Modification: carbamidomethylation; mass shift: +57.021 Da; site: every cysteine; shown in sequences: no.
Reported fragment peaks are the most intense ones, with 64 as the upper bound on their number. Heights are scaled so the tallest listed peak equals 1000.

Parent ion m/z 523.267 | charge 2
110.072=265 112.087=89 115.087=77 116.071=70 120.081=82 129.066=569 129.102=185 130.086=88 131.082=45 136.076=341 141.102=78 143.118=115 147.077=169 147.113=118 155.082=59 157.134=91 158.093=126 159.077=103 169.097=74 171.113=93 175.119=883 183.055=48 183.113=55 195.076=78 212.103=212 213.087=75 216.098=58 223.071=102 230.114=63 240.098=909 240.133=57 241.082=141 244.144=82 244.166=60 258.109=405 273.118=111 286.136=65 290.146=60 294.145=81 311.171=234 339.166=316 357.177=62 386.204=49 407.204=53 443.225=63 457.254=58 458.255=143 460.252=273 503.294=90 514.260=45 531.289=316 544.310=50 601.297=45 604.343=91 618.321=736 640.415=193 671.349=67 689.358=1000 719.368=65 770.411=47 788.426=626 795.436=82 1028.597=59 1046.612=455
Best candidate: EQVASAGLDR
Confidence: 0.99
Monoisotopic mass: 1044.5200 Da; Backbone bonds with an ion: 7 of 9; Order not fixed by the main ion series: E1-Q2, G7-L8
Fragment assignments: [(112.087, "immonium R-NH3"), (129.066, "AG internal"), (131.082, "AS-CO internal"), (143.118, "VA-CO internal"), (158.093, "y1-NH3"), (159.077, "AS internal"), (171.113, "VA internal"), (175.119, "y1"), (216.098, "SAG internal"), (230.114, "a2"), (240.098, "b2-H2O"), (241.082, "b2-NH3"), (258.109, "b2"), (273.118, "y2-NH3"), (290.146, "y2"), (339.166, "b3-H2O"), (357.177, "b3"), (386.204, "y3-NH3"), (443.225, "y4-NH3"), (460.252, "y4"), (514.260, "precursor-H2O²⁺"), (531.289, "y5"), (601.297, "y6-NH3"), (618.321, "y6"), (671.349, "y7-H2O"), (689.358, "y7"), (770.411, "y8-H2O"), (788.426, "y8")]

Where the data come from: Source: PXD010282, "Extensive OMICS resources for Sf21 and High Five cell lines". Organisms in this study: Spodoptera frugiperda and Trichoplusia ni. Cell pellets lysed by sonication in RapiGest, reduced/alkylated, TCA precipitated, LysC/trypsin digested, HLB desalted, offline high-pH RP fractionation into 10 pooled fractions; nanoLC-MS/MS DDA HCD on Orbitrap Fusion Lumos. Sample details: strain: Sf21; material: cells; extract: tryptic peptides, high pH reversed-phase prefractionated; method: MaxQuant Andromeda peak list, HCD FTMS. Proteolysis was carried out with trypsin. Charge deconvolution was applied to those fragments whose charge was readable.